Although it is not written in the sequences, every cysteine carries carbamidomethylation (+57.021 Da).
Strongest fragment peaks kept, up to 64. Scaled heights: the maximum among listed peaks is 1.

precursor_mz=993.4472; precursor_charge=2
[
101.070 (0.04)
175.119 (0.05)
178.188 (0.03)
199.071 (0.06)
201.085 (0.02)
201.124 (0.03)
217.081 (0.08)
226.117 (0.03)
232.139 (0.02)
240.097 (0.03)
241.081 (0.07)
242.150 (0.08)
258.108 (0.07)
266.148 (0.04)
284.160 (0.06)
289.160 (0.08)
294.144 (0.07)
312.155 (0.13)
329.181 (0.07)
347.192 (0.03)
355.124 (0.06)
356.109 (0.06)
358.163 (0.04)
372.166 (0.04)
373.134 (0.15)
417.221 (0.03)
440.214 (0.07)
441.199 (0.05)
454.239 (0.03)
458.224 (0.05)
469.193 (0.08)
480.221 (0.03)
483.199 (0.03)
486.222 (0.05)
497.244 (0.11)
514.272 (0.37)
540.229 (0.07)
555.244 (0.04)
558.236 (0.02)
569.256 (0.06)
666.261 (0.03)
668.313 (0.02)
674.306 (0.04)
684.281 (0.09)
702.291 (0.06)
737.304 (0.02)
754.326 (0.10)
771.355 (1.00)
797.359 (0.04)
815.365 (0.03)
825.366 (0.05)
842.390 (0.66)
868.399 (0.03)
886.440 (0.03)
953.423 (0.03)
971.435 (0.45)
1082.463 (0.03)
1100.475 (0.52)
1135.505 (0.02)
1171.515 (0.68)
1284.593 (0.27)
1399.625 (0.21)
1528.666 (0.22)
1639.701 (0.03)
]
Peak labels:
175.119  y1 +R
232.139  y2 +G
289.160  y3 +G
417.221  y4 +Q
514.272  y5 +P
674.306  y6 +C
771.355  y7 +P
842.390  y8 +A
971.435  y9 +E
486.222  y9^2
1100.475  y10 +E
1171.515  y11 +A
1284.593  y12 +L
1399.625  y13 +D
1528.666  y14 +E
217.081  b2 +ES
458.224  b4 +IQ
702.291  b6 +ED
497.244  y5-NH3
754.326  y7-NH3
825.366  y8-NH3
953.423  y9-H2O
1082.463  y10-H2O
1639.701  y15-NH3
199.071  b2-H2O
312.155  b3-H2O
440.214  b4-H2O
441.199  b4-NH3
569.256  b5-H2O
684.281  b6-H2O
797.359  b7-H2O
868.399  b8-H2O
201.085  int AE
201.124  int SI
226.117  int PQ
240.097  int QE-H2O
242.150  int IQ
258.108  int QE
329.181  int SIQ
355.124  int QED-H2O
358.163  int EDL
373.134  int QED
483.199  int PCPQ
101.070  Q immonium
Ranking:
1) ESIQEDLAEEAPCPQGGR: firm
Elemental formula: C80H128N24O33S | Theoretical neutral mass: 1984.8796 Da | Matched intensity: 88% | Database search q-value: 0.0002 | Measured neutral mass: 1984.880 Da

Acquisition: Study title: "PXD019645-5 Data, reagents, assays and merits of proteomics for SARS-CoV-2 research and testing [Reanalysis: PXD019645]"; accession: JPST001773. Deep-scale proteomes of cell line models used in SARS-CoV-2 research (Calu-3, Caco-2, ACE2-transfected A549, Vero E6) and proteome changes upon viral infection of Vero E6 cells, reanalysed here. The protease used was trypsin. Source instrument: Orbitrap Fusion Lumos.